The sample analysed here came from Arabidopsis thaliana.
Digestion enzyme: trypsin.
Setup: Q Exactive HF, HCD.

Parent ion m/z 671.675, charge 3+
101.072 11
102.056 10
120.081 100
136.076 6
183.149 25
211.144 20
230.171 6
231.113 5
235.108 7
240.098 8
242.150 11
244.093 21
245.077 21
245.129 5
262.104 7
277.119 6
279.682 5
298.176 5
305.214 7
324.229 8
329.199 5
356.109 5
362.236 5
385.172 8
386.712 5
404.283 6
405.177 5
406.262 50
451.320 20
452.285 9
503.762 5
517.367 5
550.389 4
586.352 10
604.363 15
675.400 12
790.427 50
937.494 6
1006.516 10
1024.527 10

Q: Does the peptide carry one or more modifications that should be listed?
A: Yes; a TMTpro tag on the N-terminus.

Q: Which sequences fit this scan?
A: {"(tmtpro)-TPTADFSPILQFEQD": "99%"}

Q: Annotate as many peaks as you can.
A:
  262.104 y(2)
  406.262 b(1)
  604.363 b(3)
  675.400 b(4)
  790.427 b(5)
  937.494 b(6)
  1024.527 b(7)
  244.093 y(2)-H2O
  245.077 y(2)-NH3
  586.352 b(3)-H2O
  1006.516 b(7)-H2O
  183.149 PI-CO internal
  211.144 PI internal
  235.108 FS internal
  242.150 LQ internal
  277.119 FE internal
  298.176 SPI internal
  324.229 PIL internal
  385.172 PTAD internal
  405.177 QFE internal
  452.285 PILQ internal
  101.072 Imm-Q
  102.056 Imm-E
  120.081 Imm-F
  305.214 intact tag

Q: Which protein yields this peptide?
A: ATP synthase gamma chain 1, chloroplastic (ATPC1, Q01908), residues 282 to 296 (other genes whose proteins hold it: 2).

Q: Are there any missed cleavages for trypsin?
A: Zero missed sites.

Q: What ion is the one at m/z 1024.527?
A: m/z 1024.527: b(7), the first 7 residues (TPTADFS), charge 1+.

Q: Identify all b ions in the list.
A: b1, b3, b4, b5, b6 and b7.